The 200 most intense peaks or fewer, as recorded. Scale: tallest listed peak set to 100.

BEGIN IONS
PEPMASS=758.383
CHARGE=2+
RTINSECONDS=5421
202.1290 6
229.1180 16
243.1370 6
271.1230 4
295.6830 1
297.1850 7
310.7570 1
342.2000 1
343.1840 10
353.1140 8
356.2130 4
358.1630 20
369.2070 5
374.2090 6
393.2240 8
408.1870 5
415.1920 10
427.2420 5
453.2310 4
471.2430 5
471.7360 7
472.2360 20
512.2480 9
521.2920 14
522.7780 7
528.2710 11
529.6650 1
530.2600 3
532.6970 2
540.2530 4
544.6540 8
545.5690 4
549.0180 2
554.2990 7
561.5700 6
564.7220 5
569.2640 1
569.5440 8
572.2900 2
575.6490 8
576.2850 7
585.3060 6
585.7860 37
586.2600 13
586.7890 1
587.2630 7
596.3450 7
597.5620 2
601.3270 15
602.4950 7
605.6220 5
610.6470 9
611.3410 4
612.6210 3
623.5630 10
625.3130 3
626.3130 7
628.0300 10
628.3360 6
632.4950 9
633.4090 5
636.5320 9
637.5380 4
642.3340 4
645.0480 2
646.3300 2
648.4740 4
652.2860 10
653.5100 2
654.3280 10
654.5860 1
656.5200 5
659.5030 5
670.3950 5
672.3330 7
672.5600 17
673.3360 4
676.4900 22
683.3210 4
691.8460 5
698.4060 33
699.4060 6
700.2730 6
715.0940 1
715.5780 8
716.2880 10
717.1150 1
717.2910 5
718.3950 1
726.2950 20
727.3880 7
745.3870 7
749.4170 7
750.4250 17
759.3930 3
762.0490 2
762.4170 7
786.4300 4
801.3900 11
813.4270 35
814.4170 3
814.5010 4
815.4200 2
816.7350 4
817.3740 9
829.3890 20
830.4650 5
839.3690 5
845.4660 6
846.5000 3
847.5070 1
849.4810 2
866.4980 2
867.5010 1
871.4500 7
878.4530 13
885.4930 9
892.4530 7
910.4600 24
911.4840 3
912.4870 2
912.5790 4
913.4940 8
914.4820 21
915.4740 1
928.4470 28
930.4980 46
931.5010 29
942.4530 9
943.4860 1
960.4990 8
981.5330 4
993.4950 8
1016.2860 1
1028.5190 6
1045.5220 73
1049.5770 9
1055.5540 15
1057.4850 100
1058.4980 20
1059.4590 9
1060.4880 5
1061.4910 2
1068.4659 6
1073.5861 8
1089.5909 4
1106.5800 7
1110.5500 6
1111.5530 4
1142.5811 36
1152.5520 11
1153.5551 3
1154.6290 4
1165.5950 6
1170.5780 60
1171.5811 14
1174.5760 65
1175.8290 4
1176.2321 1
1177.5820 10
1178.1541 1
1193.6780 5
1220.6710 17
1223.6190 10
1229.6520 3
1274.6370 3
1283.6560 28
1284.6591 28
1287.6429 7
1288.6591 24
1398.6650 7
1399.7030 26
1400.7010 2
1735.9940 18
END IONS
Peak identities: 762.4170 -> y6; 930.4980 -> y8; 1045.5220 -> y9; 1174.5760 -> y10; 1287.6429 -> y11; 229.1180 -> b2; 342.2000 -> b3; 471.2430 -> b4; 586.2600 -> b5; 683.3210 -> b6; 910.4600 -> b8; 1057.4850 -> b9; 1170.5780 -> b10; 585.7860 -> b10^2; 1283.6560 -> b11; 642.3340 -> b11^2; 1398.6650 -> b12; 745.3870 -> y6-17; 866.4980 -> y8-64; 913.4940 -> y8-17; 981.5330 -> y9-64; 1028.5190 -> y9-17; 453.2310 -> b4-18; 892.4530 -> b8-18; 993.4950 -> b9-64; 1106.5800 -> b10-64; 1152.5520 -> b10-18; 1142.5811 -> a10; 356.2130 -> internal LLE; 374.2090 -> internal M(+15.99)LL; 587.2630 -> b5 iso1; 867.5010 -> y8-64 iso1; 931.5010 -> y8 iso1; 1153.5551 -> b10-18 iso1; 1171.5811 -> b10 iso1; 1284.6591 -> b11 iso1
Likeliest peptide: DLLEDPARM(+15.99)LLDV
Confidence in the match: 0.99
Not ruled out: -
Modified residues: oxidation on M9 | Elemental formula: C65H110N16O23S | Calculated monoisotopic mass: 1514.7650 Da | Intensity explained: 40% | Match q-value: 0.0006 | Neutral mass: 1514.751 Da | Residues whose order the peaks leave open: D1-L2

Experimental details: The protease here was trypsin. The instrument used was timsTOF Pro.